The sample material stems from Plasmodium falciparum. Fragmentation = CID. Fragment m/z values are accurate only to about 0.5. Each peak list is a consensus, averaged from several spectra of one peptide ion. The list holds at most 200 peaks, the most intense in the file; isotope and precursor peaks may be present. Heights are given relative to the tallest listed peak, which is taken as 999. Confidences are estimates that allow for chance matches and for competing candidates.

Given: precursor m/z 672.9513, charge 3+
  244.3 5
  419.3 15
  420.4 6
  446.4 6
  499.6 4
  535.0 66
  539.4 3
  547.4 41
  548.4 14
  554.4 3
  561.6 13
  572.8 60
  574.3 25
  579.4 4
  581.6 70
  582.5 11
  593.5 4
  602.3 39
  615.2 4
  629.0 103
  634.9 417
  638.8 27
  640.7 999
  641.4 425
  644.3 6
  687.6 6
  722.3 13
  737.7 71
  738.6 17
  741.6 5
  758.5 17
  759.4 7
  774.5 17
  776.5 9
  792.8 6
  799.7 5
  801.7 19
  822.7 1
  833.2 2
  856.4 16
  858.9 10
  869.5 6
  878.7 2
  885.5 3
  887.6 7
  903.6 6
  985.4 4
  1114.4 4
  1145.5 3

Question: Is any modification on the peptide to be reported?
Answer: Yes, the peptide is modified: phosphorylation on S6.

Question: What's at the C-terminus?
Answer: D, that is, aspartate.

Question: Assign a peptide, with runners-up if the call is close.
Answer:
* SDDKKS[+79.9663]DEEENIKRED, strong, 90%
* S[+79.9663]DDKKSDEEENIKRED, very weak, 5%

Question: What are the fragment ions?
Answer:
640.7	precursor-H3PO4+++
629.0	b15+++
737.7	y12-H3PO4++
581.6	y9++
535.0	y13-H3PO4+++
547.4	y4+
638.8	y10++
574.3	b5+
548.4	y4+ M+1
1145.5	b10-H3PO4+